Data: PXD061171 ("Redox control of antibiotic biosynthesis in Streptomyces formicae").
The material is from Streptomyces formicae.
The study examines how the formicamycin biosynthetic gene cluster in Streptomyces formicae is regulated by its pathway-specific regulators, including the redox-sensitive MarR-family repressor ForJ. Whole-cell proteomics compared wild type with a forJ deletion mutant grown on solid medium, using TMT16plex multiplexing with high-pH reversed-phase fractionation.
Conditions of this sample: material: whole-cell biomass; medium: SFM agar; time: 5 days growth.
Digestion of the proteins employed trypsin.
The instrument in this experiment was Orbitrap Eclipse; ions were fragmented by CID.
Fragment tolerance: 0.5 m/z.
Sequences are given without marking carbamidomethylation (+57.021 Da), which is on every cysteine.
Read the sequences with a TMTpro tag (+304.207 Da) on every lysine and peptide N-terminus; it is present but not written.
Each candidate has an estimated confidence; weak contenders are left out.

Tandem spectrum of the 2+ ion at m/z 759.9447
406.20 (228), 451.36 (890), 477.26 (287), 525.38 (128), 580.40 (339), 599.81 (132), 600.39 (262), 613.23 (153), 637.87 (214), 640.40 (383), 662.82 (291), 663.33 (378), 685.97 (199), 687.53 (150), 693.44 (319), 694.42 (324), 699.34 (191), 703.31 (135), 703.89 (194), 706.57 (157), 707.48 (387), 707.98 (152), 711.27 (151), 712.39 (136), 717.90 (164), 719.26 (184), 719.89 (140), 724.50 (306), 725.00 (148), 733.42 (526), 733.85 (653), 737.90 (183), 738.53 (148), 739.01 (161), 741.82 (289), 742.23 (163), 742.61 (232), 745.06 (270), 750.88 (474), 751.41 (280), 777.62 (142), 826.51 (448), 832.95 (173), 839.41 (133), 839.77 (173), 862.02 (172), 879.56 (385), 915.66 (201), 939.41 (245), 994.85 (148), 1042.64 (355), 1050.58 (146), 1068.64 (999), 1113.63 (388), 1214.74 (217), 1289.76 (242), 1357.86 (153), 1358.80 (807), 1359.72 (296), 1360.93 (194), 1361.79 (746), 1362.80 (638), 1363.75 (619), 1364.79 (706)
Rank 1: TAYWLEK
Confidence: 0.99
Mods: only the fixed ones
Theoretical neutral mass: 1517.8739 Da
Bonds covered: 6 of 6
Protein: Secreted protein (KY5_0992, A0A291Q2L7)
Location: 267-273
Taxon: Streptomyces formicae
Neutral mass: 1517.875 Da
Interpreted peaks: b6 = 1068.64, y1 = 451.36, p-H2O^2 = 750.88, b4 = 826.51, y6 = 1113.63, y4 = 879.56, b3 = 640.40, y5 = 1042.64, y2 = 580.40, y3 = 693.44, b2 = 477.26, b5 = 939.41, b1 = 406.20, b6-H2O = 1050.58